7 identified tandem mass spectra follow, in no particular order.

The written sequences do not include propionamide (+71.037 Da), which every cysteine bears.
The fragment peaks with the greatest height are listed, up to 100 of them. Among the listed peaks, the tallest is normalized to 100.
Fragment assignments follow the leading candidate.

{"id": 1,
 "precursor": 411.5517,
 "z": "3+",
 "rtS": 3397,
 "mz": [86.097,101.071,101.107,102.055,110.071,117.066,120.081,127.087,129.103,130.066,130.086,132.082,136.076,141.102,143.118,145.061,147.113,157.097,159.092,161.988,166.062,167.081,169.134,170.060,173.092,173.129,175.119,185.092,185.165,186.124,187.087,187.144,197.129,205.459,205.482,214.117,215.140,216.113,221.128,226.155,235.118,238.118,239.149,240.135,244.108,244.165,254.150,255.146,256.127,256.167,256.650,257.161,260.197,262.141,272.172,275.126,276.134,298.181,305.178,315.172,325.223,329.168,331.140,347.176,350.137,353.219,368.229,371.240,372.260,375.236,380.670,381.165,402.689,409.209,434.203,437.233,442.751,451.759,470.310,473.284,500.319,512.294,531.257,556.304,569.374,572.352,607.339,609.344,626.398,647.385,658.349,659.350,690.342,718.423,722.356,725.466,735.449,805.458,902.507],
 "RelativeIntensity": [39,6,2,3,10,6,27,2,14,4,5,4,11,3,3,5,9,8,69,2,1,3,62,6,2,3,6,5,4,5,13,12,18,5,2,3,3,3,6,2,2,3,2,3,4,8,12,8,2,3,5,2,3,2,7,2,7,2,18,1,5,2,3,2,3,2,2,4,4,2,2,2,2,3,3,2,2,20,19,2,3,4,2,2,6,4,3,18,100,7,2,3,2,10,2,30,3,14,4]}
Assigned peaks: 147.113 -> y1 +K, 244.165 -> y2 +P, 372.260 -> y3 +K, 500.319 -> y4 +Q, 647.385 -> y5 +F, 718.423 -> y6 +A, 805.458 -> y7 +S, 902.507 -> y8 +P, 451.759 -> y8^2, 145.061 -> b2 +SG, 331.140 -> b3 +W, 129.103 -> y1-H2O, 130.086 -> y1-NH3, 226.155 -> y2-H2O, 442.751 -> y8-H2O^2, 117.066 -> a2, 238.118 -> internal PSA-H2O, 256.127 -> internal PSA, 434.203 -> internal SAFQ, 531.257 -> internal PSAFQ, 659.350 -> internal PSAFQK, 101.071 -> Imm-Q, 101.107 -> Imm-K, 120.081 -> Imm-F, 159.092 -> Imm-W
Peptide candidates:
* SGWPSAFQKPK [99%]
Error: -1.4 ppm

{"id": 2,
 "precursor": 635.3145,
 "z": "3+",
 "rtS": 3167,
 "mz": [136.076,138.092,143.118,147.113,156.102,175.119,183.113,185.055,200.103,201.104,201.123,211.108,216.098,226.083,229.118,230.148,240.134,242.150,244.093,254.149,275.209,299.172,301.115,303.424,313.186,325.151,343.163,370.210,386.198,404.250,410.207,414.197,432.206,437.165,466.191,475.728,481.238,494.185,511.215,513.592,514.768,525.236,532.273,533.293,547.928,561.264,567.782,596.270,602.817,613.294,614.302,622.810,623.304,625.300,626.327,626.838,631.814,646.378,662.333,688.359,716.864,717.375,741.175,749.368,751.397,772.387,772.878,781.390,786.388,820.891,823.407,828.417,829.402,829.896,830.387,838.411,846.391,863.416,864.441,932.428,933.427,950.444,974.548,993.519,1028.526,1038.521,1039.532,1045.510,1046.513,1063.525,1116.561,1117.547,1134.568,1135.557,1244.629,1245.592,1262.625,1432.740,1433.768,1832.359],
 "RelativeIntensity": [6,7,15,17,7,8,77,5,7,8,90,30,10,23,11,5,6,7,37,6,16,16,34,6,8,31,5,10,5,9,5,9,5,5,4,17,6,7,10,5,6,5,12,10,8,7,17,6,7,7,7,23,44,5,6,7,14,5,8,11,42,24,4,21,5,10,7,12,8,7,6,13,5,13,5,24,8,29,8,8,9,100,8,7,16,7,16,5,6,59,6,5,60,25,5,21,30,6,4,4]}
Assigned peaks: 147.113 -> y1 +K, 275.209 -> y2 +K, 404.250 -> y3 +E, 533.293 -> y4 +E, 662.333 -> y5 +E, 749.368 -> y6 +S, 863.416 -> y7 +N, 432.206 -> y7^2, 950.444 -> y8 +S, 475.728 -> y8^2, 1063.525 -> y9 +L, 532.273 -> y9^2, 1134.568 -> y10 +A, 567.782 -> y10^2, 1262.625 -> y11 +Q, 631.814 -> y11^2, 688.359 -> y12^2 +I, 1432.740 -> y13 +G, 716.864 -> y13^2, 781.390 -> y14^2 +E, 838.411 -> y15^2 +N, 229.118 -> b2 +EV, 343.163 -> b3 +N, 846.391 -> y7-NH3, 932.428 -> y8-H2O, 933.427 -> y8-NH3, 1045.510 -> y9-H2O, 1046.513 -> y9-NH3, 1116.561 -> y10-H2O, 1117.547 -> y10-NH3, 1244.629 -> y11-H2O, 1245.592 -> y11-NH3, 622.810 -> y11-H2O^2, 623.304 -> y11-NH3^2, 772.387 -> y14-H2O^2, 772.878 -> y14-NH3^2, 829.402 -> y15-H2O^2, 829.896 -> y15-NH3^2, 211.108 -> b2-H2O, 325.151 -> b3-H2O, 511.215 -> b5-H2O, 823.407 -> b8-H2O, 201.123 -> a2, 200.103 -> internal QA, 216.098 -> internal NE-CO, 226.083 -> internal NE-H2O, 242.150 -> internal IQ, 244.093 -> internal NE, 299.172 -> internal GIQ, 301.115 -> internal NEG, 313.186 -> internal IQA, 370.210 -> internal GIQA, 414.197 -> internal NEGI
Peptide candidates:
* EVNEGIQALSNSEEEKK [99%]
Error: +2.4 ppm

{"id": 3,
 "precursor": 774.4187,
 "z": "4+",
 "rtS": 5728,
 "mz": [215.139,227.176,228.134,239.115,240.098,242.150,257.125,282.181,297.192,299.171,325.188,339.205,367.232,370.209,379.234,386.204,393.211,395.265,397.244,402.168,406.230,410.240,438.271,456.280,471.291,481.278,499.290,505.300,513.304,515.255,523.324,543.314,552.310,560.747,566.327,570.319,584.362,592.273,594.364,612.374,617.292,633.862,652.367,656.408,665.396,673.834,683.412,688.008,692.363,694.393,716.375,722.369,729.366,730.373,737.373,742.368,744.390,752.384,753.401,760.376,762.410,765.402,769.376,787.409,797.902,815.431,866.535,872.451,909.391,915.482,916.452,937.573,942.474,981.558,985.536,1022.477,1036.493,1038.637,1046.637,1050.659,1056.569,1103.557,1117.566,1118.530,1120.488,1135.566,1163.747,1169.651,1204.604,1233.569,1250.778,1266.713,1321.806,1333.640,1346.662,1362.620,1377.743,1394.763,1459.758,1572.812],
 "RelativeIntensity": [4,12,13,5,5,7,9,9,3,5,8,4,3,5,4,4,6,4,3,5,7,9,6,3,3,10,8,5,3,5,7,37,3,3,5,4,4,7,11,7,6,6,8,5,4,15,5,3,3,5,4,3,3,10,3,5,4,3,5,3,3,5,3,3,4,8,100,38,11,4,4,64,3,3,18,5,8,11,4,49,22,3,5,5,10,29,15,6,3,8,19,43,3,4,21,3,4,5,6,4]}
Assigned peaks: 406.230 -> y4, 505.300 -> y5 +V, 652.367 -> y6 +F, 815.431 -> y7 +Y, 872.451 -> y8 +G, 985.536 -> y9 +L, 1056.569 -> y10 +A, 1169.651 -> y11 +L, 1266.713 -> y12 +P, 633.862 -> y12^2, 1394.763 -> y13 +Q, 227.176 -> b2 +LL, 1036.493 -> b9, 1135.566 -> b10 +V, 1346.662 -> b12 +PN, 673.834 -> b12^2, 1459.758 -> b13 +I, 730.373 -> b13^2, 1572.812 -> b14 +L, 1377.743 -> y13-NH3, 753.401 -> y14-NH3^2, 397.244 -> b4-H2O, 1117.566 -> b10-H2O, 242.150 -> internal ALG, 282.181 -> internal PLA, 325.188 -> internal PNI, 339.205 -> internal QPL, 370.209 -> internal LQQ, 395.265 -> internal PLAL, 410.240 -> internal QPLA, 438.271 -> internal PNIL, 566.327 -> internal PNILQ, 592.273 -> internal PHEEV, 694.393 -> internal PNILQQ
Peptide candidates:
* LLSTEPHEEVPNILQQPLALGYFVSTAK [99%]
Error: +2.3 ppm

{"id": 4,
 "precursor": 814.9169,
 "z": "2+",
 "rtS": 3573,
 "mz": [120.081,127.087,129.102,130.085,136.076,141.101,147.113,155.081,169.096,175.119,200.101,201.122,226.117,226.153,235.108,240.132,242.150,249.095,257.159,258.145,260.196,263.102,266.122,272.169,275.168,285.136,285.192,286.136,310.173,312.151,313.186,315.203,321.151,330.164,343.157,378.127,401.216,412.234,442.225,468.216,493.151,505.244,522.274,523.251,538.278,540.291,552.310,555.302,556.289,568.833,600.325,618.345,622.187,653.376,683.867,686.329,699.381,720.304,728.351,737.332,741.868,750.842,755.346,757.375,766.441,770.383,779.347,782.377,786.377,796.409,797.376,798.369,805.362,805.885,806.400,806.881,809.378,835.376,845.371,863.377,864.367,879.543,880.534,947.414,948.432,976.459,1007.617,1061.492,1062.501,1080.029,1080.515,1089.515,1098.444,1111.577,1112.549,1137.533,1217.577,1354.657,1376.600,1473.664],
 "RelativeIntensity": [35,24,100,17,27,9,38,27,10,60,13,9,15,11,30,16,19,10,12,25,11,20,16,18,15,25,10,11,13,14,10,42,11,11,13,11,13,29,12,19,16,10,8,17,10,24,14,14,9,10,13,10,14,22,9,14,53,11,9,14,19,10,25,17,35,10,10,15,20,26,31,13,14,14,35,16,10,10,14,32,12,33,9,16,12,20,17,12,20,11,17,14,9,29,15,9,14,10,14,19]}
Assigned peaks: 147.113 -> y1 +K, 275.168 -> y2 +Q, 412.234 -> y3 +H, 540.291 -> y4 +Q, 653.376 -> y5 +I, 879.543 -> y7 +IL, 1007.617 -> y8 +K, 568.833 -> y9^2 +E, 683.867 -> y11^2 +DD, 263.102 -> b2 +DF, 378.127 -> b3 +D, 493.151 -> b4 +D, 622.187 -> b5 +E, 863.377 -> b7 +KI, 976.459 -> b8 +L, 1354.657 -> b11 +IQH, 741.868 -> b12^2 +Q, 129.102 -> y1-H2O, 130.085 -> y1-NH3, 257.159 -> y2-H2O, 258.145 -> y2-NH3, 522.274 -> y4-H2O, 845.371 -> b7-H2O, 235.108 -> a2, 835.376 -> a7, 806.400 -> prec-NH3^2, 120.081 -> Imm-F
Peptide candidates:
* DFDDEKILIQHQK [99%]
Error: -0.8 ppm

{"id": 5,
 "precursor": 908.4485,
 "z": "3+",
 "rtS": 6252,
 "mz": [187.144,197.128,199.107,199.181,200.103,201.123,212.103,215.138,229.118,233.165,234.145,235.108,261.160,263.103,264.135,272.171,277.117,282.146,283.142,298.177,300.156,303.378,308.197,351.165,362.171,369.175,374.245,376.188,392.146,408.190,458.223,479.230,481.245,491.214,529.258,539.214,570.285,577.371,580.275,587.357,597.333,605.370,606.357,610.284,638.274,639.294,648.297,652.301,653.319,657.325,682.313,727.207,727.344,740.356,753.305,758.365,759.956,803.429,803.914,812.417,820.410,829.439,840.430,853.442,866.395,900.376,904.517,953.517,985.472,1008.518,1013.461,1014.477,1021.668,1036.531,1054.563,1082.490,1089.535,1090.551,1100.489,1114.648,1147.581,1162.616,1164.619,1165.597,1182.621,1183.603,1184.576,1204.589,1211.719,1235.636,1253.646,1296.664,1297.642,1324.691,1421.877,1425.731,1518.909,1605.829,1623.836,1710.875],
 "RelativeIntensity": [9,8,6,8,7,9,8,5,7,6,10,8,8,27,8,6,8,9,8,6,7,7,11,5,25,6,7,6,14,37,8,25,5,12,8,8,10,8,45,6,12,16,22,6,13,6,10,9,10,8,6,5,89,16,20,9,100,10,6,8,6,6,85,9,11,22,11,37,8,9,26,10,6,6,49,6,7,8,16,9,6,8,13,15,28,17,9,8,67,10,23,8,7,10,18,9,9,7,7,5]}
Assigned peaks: 234.145 -> y2 +SK, 408.190 -> y3 +C, 479.230 -> y4 +A, 580.275 -> y5 +T, 727.344 -> y6 +F, 840.430 -> y7 +L, 953.517 -> y8 +L, 1054.563 -> y9 +T, 1182.621 -> y10 +Q, 1253.646 -> y11 +A, 1324.691 -> y12 +A, 1425.731 -> y13 +T, 1623.836 -> y15 +PT, 812.417 -> y15^2, 1710.875 -> y16 +S, 263.103 -> b2 +FD, 362.171 -> b3 +V, 638.274 -> b5 +FE, 753.305 -> b6 +D, 900.376 -> b7 +F, 1013.461 -> b8 +I, 1100.489 -> b9 +S, 1164.619 -> y10-H2O, 1165.597 -> y10-NH3, 1235.636 -> y11-H2O, 1605.829 -> y15-H2O, 803.429 -> y15-H2O^2, 803.914 -> y15-NH3^2, 1082.490 -> b9-H2O, 235.108 -> a2, 610.284 -> a5, 985.472 -> a8, 187.144 -> internal TL-CO, 197.128 -> internal TL-H2O, 199.107 -> internal PT, 200.103 -> internal AQ, 201.123 -> internal IS, 215.138 -> internal TL, 233.165 -> internal FI-CO, 261.160 -> internal FI, 277.117 -> internal FE, 282.146 -> internal PTT-H2O, 298.177 -> internal ISP, 300.156 -> internal PTT, 374.245 -> internal LLF, 376.188 -> internal VFE, 392.146 -> internal FED, 491.214 -> internal DVFE, 539.214 -> internal FEDF, 570.285 -> internal PTTAAQ
Peptide candidates:
* FDVFEDFISPTTAAQTLLFTACSK [99%]
Error: +1.3 ppm

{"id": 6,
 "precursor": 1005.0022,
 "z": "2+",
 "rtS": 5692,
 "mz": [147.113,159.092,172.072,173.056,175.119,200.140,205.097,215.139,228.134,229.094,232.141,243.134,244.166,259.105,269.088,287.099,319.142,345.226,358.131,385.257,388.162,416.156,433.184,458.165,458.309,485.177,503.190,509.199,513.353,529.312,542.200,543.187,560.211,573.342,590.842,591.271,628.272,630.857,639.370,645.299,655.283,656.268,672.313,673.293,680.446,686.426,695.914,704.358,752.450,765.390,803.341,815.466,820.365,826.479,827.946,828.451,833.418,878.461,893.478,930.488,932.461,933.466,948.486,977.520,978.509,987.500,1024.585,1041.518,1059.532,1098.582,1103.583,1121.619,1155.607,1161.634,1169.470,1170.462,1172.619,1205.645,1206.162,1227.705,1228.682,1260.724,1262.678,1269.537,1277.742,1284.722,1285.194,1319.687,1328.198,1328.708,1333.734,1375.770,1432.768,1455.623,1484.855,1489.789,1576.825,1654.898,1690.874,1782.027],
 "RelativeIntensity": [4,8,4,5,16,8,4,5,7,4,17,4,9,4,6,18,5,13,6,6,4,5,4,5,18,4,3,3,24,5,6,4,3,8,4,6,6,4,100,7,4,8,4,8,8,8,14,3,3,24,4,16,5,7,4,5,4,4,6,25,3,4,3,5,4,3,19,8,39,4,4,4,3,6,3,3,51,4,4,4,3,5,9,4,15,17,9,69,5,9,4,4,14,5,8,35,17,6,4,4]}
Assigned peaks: 175.119 -> y1 +R, 232.141 -> y2 +G, 345.226 -> y3 +I, 458.309 -> y4 +I, 573.342 -> y5 +D, 686.426 -> y6 +L, 815.466 -> y7 +E, 930.488 -> y8 +D, 1059.532 -> y9 +E, 1172.619 -> y10 +L, 1319.687 -> y11 +F, 1432.768 -> y12 +L, 1489.789 -> y13 +G, 1576.825 -> y14 +S, 1690.874 -> y15 +N, 205.097 -> b2 +FG, 319.142 -> b3 +N, 433.184 -> b4 +N, 1041.518 -> y9-H2O, 416.156 -> b4-NH3, 503.190 -> b5-NH3, 560.211 -> b6-NH3, 672.313 -> b7-H2O, 673.293 -> b7-NH3, 820.365 -> b8-NH3, 932.461 -> b9-H2O, 172.072 -> internal GN, 215.139 -> internal LE-CO, 229.094 -> internal NN, 243.134 -> internal LE, 259.105 -> internal NSG
Peptide candidates:
* FGNNSGLFLEDELDIIGR [99%]
Error: -0.2 ppm

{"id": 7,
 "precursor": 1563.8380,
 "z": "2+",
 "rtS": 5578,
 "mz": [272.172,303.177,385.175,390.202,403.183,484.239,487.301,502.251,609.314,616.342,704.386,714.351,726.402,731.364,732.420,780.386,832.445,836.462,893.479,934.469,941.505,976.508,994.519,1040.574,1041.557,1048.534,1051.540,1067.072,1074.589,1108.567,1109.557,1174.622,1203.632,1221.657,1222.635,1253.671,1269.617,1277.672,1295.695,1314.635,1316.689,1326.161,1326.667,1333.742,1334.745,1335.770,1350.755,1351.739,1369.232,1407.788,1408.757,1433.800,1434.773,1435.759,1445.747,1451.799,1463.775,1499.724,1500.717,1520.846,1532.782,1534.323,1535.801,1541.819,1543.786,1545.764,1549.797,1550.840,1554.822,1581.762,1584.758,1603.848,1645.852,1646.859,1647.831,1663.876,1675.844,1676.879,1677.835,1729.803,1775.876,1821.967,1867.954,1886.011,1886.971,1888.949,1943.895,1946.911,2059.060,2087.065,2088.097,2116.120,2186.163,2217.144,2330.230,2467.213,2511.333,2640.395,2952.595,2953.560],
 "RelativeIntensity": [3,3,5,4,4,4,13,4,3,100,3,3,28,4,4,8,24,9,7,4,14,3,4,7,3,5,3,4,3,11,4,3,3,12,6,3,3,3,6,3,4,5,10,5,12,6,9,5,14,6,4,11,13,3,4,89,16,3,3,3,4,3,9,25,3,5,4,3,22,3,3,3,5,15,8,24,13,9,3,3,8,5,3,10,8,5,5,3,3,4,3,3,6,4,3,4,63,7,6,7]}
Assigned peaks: 303.177 -> y2 +QR, 487.301 -> y4 +AL, 616.342 -> y5 +E, 731.364 -> y6 +D, 941.505 -> y8 +PL, 1040.574 -> y9 +V, 1350.755 -> y12 +PGR, 1451.799 -> y13 +T, 1663.876 -> y15 +PD, 832.445 -> y15^2, 1067.072 -> y20^2, 1369.232 -> y25^2, 390.202 -> b3 +FLE, 780.386 -> b6 +VQY, 893.479 -> b7 +L, 994.519 -> b8 +T, 1051.540 -> b9 +G, 1108.567 -> b10 +G, 1221.657 -> b11 +L, 1334.745 -> b12 +I, 1463.775 -> b13 +E, 1675.844 -> b15 +PD, 2087.065 -> b19, 2186.163 -> b20 +V, 2511.333 -> b23 +PLD, 2640.395 -> b24 +E, 714.351 -> y6-NH3, 1333.742 -> y12-NH3, 1433.800 -> y13-H2O, 1434.773 -> y13-NH3, 1549.797 -> y14-NH3, 1645.852 -> y15-H2O, 1646.859 -> y15-NH3, 1775.876 -> y16-NH3, 1888.949 -> y17-NH3, 2059.060 -> y19-NH3, 2116.120 -> y20-NH3, 2217.144 -> y21-NH3, 2330.230 -> y22-NH3, 976.508 -> b8-H2O, 1203.632 -> b11-H2O, 1445.747 -> b13-H2O, 1543.786 -> b14-NH3, 1554.822 -> prec-H2O^2
Peptide candidates:
* FLEVQYLTGGLIEPDTPGRVPLDEALQR [99%]
Error: +6.9 ppm

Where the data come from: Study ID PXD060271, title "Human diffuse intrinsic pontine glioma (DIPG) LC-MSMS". The material is from Homo sapiens. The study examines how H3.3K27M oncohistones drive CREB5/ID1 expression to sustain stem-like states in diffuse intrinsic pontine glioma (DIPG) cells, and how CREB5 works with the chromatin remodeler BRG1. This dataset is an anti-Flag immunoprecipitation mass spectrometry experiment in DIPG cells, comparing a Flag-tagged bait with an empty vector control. Proteins were cut into peptides with trypsin. Precursors were fragmented using HCD; instrument: Q Exactive HF.